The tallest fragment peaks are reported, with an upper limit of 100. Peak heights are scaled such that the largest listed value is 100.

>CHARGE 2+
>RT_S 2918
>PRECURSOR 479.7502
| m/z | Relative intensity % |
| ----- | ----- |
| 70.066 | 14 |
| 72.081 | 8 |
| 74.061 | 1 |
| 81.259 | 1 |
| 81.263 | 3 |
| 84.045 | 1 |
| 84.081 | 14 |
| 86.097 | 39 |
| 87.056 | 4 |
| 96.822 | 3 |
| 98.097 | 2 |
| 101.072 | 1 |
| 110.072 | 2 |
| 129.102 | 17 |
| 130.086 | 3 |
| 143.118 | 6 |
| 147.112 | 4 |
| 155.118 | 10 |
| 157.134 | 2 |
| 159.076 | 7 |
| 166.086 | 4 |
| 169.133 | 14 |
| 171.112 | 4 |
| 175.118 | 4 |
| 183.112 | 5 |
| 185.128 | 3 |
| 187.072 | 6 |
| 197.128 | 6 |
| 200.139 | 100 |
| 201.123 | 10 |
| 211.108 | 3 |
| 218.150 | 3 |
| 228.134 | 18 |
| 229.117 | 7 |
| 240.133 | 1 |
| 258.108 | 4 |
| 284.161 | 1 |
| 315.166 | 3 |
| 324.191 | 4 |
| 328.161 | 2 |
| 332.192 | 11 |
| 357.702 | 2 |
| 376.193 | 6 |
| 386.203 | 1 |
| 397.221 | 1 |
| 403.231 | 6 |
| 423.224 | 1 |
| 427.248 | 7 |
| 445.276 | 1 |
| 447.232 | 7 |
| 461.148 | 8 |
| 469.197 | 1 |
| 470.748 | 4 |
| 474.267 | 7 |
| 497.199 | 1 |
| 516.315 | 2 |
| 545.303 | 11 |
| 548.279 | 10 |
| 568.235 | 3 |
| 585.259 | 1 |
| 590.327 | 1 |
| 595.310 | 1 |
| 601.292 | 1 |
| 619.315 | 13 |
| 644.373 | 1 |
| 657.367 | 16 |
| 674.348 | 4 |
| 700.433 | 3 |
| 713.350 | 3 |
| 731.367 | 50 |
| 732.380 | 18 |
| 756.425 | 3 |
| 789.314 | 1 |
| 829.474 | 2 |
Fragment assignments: y1 +K at 147.112, y2 +A at 218.150, y3 +N at 332.192, y4 +A at 403.231, y5 +A at 474.267, y6 +A at 545.303, y7 +E at 674.348, y8 +G at 731.367, b2 +(cam)-GL at 228.134, y1-H2O at 129.102, y1-NH3 at 130.086, y2-NH3 at 201.123, y3-NH3 at 315.166, y4-NH3 at 386.203, y8-H2O at 713.350, a1 at 87.056, a2 at 200.139, precursor-H2O²⁺ at 470.748, int LG-CO at 143.118, int GE-CO at 159.076, int LG at 171.112, int GE at 187.072, int GEA at 258.108, int AAAN at 328.161, imm(E-H2O) at 84.045, imm(K-NH3) at 84.081, imm(L/I) at 86.097
Ranking:
1. (cam)-GLGEAAANAK (more likely than not, 65%)

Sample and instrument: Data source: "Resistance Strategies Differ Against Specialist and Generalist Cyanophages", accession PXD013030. Sample conditions: organism: Synechococcus; treatment: cyanophage infection. Proteins were digested with trypsin. Tandem mass spectra were obtained on Q Exactive by means of HCD fragmentation.